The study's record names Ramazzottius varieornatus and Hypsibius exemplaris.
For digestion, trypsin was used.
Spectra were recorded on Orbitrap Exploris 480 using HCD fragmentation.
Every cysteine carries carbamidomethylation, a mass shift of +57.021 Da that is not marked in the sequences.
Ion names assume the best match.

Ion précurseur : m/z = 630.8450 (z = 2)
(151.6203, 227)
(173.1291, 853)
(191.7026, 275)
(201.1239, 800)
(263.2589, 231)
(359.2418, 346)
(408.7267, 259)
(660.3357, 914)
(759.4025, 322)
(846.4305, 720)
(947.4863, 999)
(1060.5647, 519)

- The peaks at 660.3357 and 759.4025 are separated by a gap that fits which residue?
  Measured gap 99.0668 versus residue mass 99.0684: a match to valine (V).

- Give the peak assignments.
  173.13 -> a2+ | 201.12 -> b2+ | 359.24 -> y3+ | 660.34 -> y6+ | 759.40 -> y7+ | 846.43 -> y8+ | 947.49 -> y9+ | 1060.56 -> y10+

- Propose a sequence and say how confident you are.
  1. SLLTSVGEDALR, 99%

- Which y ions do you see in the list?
  y3, y6, y7, y8, y9 and y10.

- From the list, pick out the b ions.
  b2.

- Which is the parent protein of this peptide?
  GTP cyclohydrolase 1 (BV898_14012, A0A1W0W928, Hypsibius exemplaris), residues 56 to 67.